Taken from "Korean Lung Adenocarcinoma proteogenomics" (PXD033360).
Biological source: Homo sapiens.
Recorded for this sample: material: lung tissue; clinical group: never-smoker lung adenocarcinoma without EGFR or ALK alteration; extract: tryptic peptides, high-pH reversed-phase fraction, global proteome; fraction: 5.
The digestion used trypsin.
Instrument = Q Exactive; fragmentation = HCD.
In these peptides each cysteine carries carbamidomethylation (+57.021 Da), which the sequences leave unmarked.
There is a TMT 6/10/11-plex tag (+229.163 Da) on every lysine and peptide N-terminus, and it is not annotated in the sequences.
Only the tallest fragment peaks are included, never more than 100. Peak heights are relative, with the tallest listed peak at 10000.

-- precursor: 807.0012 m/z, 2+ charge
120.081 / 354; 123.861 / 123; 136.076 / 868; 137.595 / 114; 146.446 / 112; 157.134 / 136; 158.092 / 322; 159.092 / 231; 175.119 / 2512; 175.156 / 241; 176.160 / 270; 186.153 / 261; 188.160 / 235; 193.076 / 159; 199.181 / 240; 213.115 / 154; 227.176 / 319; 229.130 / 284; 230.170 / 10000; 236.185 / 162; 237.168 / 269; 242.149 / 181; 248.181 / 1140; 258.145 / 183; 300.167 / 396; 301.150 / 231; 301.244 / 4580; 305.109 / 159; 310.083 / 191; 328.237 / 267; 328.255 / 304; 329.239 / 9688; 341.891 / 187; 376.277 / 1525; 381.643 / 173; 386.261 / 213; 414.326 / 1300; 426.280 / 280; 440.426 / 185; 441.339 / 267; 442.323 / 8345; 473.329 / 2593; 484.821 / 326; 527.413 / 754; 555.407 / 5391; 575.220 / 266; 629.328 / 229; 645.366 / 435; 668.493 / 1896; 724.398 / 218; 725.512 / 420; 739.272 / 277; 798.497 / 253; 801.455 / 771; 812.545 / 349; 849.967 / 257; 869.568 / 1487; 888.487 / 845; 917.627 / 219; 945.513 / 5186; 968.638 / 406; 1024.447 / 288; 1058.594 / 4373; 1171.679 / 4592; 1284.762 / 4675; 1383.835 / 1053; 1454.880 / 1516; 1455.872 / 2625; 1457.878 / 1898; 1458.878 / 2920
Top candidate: VIIIGSGVSGLAAAR
Estimated confidence: 99%
Modifications: only the fixed ones; Chemical formula: C69[13C]4H130N19[15N]O20; Monoisotopic mass: 1611.9875 Da; Precursor error: +0.2 ppm; Explained intensity: 75%; Backbone bonds with an ion: 9 of 14; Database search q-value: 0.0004; From protein: Lysine-specific histone demethylase 1A (KDM1A, O60341)
Annotation: intact tag at 230.170, b1 at 329.239, b2 at 442.323, b3 at 555.407, y11 at 945.513, y14 at 1284.762, y13 at 1171.679, a1 at 301.244, y12 at 1058.594, y1 at 175.119, b4 at 668.493, b7 at 869.568, a2 at 414.326, y10 at 888.487, y9 at 801.455, a3 at 527.413, y7 at 645.366, b5 at 725.512, b8 at 968.638, y3-NH3 at 300.167, b6 at 812.545, y1-NH3 at 158.092, int. II at 227.176, y2-NH3 at 229.130, int. II-CO at 199.181, int. GSGV at 301.150, int. IGS at 258.145, int. GLA at 242.149